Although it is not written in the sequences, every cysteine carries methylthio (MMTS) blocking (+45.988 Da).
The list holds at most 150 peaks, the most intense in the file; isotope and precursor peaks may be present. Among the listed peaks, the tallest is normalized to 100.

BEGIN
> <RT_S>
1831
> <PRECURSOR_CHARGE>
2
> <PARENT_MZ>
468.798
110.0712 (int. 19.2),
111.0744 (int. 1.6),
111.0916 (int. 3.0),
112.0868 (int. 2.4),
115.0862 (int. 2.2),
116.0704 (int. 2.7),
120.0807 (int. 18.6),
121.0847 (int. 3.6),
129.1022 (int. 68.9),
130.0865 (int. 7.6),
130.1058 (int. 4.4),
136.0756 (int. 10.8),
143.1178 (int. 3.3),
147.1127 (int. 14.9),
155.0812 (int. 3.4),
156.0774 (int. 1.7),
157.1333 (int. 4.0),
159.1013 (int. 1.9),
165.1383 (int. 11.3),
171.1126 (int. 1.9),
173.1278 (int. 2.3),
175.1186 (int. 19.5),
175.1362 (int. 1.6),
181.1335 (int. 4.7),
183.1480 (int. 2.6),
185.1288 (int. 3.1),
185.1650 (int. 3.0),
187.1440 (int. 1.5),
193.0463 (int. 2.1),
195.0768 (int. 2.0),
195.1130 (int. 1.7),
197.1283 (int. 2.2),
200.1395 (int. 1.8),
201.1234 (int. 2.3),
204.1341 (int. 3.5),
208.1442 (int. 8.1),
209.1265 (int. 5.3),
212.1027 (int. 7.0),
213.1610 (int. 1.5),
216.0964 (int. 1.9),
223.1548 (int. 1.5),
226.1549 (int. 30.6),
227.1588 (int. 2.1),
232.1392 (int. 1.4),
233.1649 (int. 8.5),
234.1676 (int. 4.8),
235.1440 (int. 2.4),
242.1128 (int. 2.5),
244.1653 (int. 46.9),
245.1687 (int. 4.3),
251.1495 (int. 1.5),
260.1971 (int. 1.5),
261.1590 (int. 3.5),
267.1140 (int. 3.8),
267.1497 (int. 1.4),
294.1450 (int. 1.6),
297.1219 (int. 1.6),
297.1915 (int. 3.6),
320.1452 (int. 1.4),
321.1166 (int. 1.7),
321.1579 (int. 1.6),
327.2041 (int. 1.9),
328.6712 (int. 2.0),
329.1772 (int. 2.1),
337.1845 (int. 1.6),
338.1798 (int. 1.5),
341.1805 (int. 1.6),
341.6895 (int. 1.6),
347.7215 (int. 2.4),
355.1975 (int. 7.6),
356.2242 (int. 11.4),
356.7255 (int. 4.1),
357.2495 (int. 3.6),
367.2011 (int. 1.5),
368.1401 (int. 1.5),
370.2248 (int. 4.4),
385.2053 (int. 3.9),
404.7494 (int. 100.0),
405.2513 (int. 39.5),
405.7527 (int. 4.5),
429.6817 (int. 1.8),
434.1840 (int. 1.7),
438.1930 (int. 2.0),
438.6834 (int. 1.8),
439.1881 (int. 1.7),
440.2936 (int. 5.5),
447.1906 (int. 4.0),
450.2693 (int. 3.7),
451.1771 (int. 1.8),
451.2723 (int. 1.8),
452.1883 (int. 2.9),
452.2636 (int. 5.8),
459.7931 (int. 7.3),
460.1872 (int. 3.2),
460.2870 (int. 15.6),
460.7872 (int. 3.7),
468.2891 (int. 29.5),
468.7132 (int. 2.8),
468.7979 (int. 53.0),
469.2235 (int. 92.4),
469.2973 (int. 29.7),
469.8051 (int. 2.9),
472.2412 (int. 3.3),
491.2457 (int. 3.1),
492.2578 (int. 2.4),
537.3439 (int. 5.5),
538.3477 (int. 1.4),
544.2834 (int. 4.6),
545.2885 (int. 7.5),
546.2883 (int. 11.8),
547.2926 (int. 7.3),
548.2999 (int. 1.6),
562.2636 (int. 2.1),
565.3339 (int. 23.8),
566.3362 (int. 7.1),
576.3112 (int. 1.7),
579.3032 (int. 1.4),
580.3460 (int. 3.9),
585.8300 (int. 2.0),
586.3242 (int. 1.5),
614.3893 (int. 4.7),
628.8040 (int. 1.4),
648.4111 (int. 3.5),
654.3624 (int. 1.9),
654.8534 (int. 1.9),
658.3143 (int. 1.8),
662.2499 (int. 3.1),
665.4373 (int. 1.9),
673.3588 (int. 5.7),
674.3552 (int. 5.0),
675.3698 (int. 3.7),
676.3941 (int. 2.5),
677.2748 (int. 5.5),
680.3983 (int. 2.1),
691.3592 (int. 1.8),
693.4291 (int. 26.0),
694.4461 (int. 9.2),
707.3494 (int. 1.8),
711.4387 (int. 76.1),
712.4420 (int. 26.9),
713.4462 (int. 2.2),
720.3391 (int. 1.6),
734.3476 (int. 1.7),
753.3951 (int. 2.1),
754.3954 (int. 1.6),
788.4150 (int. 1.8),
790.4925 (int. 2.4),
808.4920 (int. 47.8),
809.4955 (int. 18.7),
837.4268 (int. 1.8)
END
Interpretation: KPPGSLLPK, 99%
Modified residues: none; Formula: C44H77N11O11; Calculated mass: 935.5804 Da; Explained intensity: 59%; Cleavages seen: 6 of 8; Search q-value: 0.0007; Precursor neutral mass: 935.581 Da; Order taken from the database: G4-L6
Fragment assignments:
- y1-H2O+, 129.10
- y1-NH3+, 130.09
- y1-H2O+ 13C, 130.11
- y1+, 147.11
- PG internal, 155.08
- SL-CO internal, 173.13
- PP internal, 195.11
- SL internal, 201.12
- b2-H2O+, 208.14
- b2-NH3+, 209.13
- b2+, 226.15
- b2+ 13C, 227.16
- PGS internal, 242.11
- y2+, 244.17
- y2+ 13C, 245.17
- PGSL internal, 355.20
- y7++, 356.22
- y7++ 13C, 356.73
- y3+, 357.25
- y8++, 404.75
- y8++ 13C, 405.25
- y8++ 13C2, 405.75
- prec-H2O++, 459.79
- prec-NH3++, 460.29
- prec-NH3++ 13C, 460.79
- prec++, 468.80
- prec++ 13C, 469.30
- PPGSLL internal, 565.33
- PPGSLL internal 13C, 566.34
- b6+, 580.35
- y6+, 614.39
- a7+, 665.44
- b7+, 693.43
- y7+, 711.44
- y7+ 13C, 712.44
- y7+ 13C2, 713.45
- y8+, 808.49
- y8+ 13C, 809.50

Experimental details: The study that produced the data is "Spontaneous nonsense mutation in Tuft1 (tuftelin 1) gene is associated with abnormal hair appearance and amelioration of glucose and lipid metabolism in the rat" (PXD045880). Derived from Rattus norvegicus. Digest: trypsin. Fragmentation was carried out by HCD, with Orbitrap Exploris 480 as the instrument.